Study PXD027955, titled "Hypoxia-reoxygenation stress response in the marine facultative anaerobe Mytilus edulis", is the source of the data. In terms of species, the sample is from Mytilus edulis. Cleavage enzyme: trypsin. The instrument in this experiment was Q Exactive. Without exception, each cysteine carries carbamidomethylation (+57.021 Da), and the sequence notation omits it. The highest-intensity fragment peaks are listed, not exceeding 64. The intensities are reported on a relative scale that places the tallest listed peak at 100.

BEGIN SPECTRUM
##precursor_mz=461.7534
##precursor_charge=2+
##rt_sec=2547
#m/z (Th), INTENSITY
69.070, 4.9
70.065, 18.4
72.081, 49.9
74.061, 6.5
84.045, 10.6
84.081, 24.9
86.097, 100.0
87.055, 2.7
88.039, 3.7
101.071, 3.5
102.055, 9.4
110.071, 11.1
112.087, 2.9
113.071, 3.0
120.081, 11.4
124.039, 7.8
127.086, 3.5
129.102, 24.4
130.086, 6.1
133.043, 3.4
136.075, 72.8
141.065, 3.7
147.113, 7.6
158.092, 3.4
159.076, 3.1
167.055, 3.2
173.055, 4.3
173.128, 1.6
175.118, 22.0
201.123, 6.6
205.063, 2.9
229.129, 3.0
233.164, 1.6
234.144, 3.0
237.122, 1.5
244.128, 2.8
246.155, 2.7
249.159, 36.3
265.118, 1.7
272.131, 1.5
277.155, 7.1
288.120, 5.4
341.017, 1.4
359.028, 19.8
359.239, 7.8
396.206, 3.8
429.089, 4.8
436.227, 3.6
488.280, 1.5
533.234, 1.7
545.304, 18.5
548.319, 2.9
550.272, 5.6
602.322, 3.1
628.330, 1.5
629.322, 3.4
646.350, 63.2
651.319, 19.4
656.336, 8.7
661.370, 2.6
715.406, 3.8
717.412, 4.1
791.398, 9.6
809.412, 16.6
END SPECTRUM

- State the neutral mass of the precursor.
  That works out to 921.492 Da: (m/z − 1.00728) × 2.

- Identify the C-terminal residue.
  Arginine, i.e. R.

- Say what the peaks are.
    175.118 y1
  246.155 y2
  359.239 y3
  488.280 y4
  545.304 y5
  646.350 y6
  809.412 y7
  277.155 b2
  158.092 y1-NH3
  229.129 y2-NH3
  629.322 y6-NH3
  791.398 y7-H2O
  396.206 y7-H2O++
  249.159 a2
  141.065 int. TG-H2O
  159.076 int. TG
  237.122 int. YT-CO
  265.118 int. YT
  288.120 int. TGE
  74.061 immonium T
  84.045 immonium E-H2O
  86.097 immonium L/I
  102.055 immonium E
  112.087 immonium R-NH3
  136.075 immonium Y

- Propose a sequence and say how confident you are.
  {"IYTGEIAR": 0.99}